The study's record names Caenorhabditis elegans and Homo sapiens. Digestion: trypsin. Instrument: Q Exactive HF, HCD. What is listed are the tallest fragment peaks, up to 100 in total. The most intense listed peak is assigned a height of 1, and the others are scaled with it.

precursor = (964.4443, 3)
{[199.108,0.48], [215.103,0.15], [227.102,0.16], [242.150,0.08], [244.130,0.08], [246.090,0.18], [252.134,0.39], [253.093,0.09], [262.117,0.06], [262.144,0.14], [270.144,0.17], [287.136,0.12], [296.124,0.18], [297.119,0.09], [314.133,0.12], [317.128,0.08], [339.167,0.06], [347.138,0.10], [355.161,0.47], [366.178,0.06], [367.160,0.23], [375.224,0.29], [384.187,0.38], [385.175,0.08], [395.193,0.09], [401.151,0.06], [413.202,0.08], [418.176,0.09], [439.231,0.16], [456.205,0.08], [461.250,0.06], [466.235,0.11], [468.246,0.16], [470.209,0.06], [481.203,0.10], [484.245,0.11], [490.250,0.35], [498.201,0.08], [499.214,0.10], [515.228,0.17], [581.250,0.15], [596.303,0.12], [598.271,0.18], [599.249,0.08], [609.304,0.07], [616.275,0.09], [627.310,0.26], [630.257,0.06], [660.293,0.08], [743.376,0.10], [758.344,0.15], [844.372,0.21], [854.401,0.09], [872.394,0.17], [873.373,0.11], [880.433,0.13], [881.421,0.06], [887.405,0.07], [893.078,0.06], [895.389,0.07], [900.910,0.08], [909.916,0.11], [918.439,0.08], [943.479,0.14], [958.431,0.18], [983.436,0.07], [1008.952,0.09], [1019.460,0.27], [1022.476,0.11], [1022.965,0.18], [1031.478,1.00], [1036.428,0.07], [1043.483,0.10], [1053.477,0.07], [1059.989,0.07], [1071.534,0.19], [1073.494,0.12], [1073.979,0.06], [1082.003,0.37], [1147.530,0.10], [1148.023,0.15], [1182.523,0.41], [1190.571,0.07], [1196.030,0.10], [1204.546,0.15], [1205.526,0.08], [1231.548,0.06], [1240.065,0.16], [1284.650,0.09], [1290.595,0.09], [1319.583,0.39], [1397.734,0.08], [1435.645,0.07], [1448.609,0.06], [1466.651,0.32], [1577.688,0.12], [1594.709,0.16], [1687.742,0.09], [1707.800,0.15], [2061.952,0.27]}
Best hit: VDPTANMTPEQLQFHYFNMHDLDK (confidence 99%)
Modified residues: none
Formula: C128H187N33O40S2
Calculated mass: 2890.3054 Da
Precursor mass error: +1.9 ppm
Share of listed intensity explained: 76%
Bonds covered: 19 of 23
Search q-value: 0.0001
Species: Caenorhabditis elegans
Observed mass: 2890.311 Da
Order taken from the database: V1-D2, P9-E10, L22-K24
Peak annotations: 1031.478 is y16++, 199.108 is int. PT, 355.161 is int. PEQ, 1182.523 is y9+, 252.134 is int. PTA-H2O, 1319.583 is y10+, 384.187 is int. PTAN, 1082.003 is y17++, 490.250 is y4+, 1466.651 is y11+, 375.224 is y3+, 2061.952 is y16+, 1019.460 is y8+, 627.310 is y5+, 246.090 is int. NM, 958.431 is p-H2O+++, 1022.965 is y16-NH3++, 296.124 is int. DPT-H2O, 270.144 is int. PTA, 515.228 is int. PTANM, 872.394 is y7+, 227.102 is int. PE, 1594.709 is y12+, 468.246 is int. PEQL, 1240.065 is y20++, 758.344 is y6+, 1148.023 is y18++ isotope, 1204.546 is y19++, 581.250 is b6-NH3+, 215.103 is b2+, 1707.800 is y13+, 1073.494 is y17-NH3++, 596.303 is int. PEQLQ, 314.133 is int. DPT, 1577.688 is y12-NH3+, 287.136 is int. TAN, 484.245 is b5+, 909.916 is y14-NH3++, 1022.476 is y16-H2O++, 466.235 is b5-H2O+, 743.376 is int. PEQLQF, 1196.030 is y19-NH3++, 481.203 is int. HDLD, 347.138 is int. NMT, 1147.530 is y18++, 395.193 is b4-H2O+, 854.401 is y13++, 616.275 is int. PTANMT, 1290.595 is y21++, 418.176 is int. TANM, 253.093 is int. HD, 413.202 is b4+, 317.128 is int. ANM, 385.175 is int. DPTA, 918.439 is y14++, 242.150 is int. QL, 660.293 is y10++, 244.130 is y2-H2O+, 609.304 is y5-H2O+, 893.078 is y22+++, 366.178 is int. HDL, 262.117 is int. FN, 1231.548 is y20-NH3++